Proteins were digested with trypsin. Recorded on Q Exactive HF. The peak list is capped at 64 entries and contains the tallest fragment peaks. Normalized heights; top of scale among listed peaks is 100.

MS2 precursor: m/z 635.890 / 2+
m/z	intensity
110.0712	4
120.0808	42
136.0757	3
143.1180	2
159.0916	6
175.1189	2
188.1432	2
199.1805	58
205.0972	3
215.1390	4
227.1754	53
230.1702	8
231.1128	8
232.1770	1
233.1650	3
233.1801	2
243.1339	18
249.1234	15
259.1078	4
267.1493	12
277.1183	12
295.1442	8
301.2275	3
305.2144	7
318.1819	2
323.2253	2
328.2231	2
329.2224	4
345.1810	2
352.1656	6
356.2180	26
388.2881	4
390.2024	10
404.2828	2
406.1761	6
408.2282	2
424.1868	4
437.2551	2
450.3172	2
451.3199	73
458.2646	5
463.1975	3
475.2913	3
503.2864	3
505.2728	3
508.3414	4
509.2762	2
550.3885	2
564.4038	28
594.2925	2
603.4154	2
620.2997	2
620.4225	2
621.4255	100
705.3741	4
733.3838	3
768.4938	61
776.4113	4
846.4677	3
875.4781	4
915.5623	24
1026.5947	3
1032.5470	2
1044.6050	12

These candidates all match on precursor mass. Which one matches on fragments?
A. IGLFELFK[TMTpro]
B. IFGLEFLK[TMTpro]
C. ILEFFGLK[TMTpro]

Chosen: C (ILEFFGLK[TMTpro]).

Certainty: 99%
Fragment ions:
- 120.0808: Imm-F
- 199.1805: a2
- 205.0972: int(FG)
- 215.1390: int(LE-CO)
- 227.1754: b2
- 243.1339: int(LE)
- 249.1234: int(EF-CO)
- 259.1078: int(EF-H2O)
- 267.1493: int(FF-CO)
- 277.1183: int(EF)
- 295.1442: int(FF)
- 305.2144: whole tag
- 318.1819: int(FGL)
- 328.2231: a3
- 352.1656: int(FFG)
- 356.2180: b3
- 390.2024: int(LEF)
- 406.1761: int(EFF-H2O)
- 424.1868: int(EFF)
- 451.3199: y1
- 475.2913: a4
- 503.2864: b4
- 564.4038: y2
- 603.4154: y3-H2O
- 621.4255: y3
- 768.4938: y4
- 915.5623: y5
- 1026.5947: y6-H2O
- 1044.6050: y6